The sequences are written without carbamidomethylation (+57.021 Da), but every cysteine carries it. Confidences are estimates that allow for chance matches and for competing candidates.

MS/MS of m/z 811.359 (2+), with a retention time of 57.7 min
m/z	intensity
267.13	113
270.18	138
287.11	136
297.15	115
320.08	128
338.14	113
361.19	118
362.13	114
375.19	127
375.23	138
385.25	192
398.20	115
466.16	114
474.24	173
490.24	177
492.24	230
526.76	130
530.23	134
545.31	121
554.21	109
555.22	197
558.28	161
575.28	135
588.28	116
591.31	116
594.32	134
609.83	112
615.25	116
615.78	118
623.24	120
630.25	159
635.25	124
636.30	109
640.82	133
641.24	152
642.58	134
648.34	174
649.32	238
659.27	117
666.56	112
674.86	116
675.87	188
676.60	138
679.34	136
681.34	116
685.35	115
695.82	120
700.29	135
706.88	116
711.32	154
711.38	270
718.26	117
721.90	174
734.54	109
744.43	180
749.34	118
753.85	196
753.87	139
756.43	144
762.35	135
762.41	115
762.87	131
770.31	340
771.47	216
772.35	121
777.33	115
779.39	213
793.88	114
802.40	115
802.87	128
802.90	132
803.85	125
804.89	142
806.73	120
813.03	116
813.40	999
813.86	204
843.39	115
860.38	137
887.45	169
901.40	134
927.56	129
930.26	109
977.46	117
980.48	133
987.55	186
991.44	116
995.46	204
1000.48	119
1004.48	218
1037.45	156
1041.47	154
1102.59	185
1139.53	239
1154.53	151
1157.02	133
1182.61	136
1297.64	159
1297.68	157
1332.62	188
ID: DTHEASFLSALYMH
P(correct): 65%
Precursor neutral mass: 1620.703 Da
Fragment assignments: b10 2+ = 530.23, b5 = 554.21, b6-H2O = 623.24, b6 = 641.24, y13 2+ = 753.85, b7-H2O = 770.31, b8 = 901.40, b10-H2O = 1041.47, y10 = 1139.53, b11-H2O = 1154.53

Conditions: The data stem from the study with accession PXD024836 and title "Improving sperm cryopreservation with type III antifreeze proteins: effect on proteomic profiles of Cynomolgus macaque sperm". Sample conditions: organism: Macaca fascicularis; material: sperm. Peptides were produced with trypsin as the protease. The instrument in this experiment was timsTOF Pro.